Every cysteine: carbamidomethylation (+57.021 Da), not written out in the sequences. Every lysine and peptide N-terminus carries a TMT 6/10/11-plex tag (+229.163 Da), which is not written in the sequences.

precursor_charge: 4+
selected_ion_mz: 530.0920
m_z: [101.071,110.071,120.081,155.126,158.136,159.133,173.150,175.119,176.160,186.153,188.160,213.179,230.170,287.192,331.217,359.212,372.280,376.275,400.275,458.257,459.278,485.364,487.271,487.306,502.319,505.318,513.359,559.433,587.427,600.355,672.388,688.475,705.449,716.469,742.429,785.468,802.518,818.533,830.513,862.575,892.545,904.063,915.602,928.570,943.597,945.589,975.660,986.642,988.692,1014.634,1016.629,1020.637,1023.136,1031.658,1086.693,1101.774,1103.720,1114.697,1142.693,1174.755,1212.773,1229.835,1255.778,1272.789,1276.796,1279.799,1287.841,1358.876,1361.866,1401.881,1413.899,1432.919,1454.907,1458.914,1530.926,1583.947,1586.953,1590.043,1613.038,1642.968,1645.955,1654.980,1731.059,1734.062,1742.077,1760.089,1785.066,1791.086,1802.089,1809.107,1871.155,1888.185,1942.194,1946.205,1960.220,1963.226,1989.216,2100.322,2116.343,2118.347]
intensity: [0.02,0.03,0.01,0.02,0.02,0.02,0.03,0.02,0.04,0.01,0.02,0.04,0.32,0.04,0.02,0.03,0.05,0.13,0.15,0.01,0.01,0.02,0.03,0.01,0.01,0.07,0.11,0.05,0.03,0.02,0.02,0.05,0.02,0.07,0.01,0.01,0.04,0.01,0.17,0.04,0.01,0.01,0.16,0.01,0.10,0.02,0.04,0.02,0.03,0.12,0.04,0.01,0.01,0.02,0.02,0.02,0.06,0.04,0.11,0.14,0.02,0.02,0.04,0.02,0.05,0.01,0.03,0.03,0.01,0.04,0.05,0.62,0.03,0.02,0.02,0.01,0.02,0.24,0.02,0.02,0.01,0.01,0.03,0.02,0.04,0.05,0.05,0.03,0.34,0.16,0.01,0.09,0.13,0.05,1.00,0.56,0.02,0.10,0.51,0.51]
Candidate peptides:
1. KENIAQLKEK (99%)
Elemental formula: C84[13C]16H173N19[15N]4O25; Calculated mass: 2116.3391 Da; Mass error: -0.1 ppm; Explained intensity: 26%; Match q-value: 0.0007; Protein match: Guanylate-binding protein 6 (GBP6, Q6ZN66); Location: 524-533; Precursor neutral mass: 2116.339 Da
Assigned peaks:
376.28	y1
505.32	y2
862.58	y3
975.66	y4
1103.72	y5
1174.76	y6
1287.84	y7
1401.88	y8
1530.93	y9
587.43	b1
716.47	b2
830.51	b3
943.60	b4
1014.63	b5
1142.69	b6
1255.78	b7
1613.04	b8
1742.08	b9
487.31	y2-H2O
1086.69	y5-NH3
559.43	a1
688.48	a2
802.52	a3
915.60	a4
986.64	a5
1114.70	a6
101.07	imm Q
230.17	tag ion

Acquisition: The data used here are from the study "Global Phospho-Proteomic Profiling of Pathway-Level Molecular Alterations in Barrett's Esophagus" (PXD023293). Species sampled: Homo sapiens. Conditions of this sample: material: esophageal biopsy; multiplexed: Barrett's esophagus, paired adjacent normal and non-Barrett's control biopsies. For digestion, trypsin was used. Instrument for these spectra: Q Exactive HF-X. Fragment m/z values are singly charged equivalents where a charge could be assigned, and as recorded otherwise.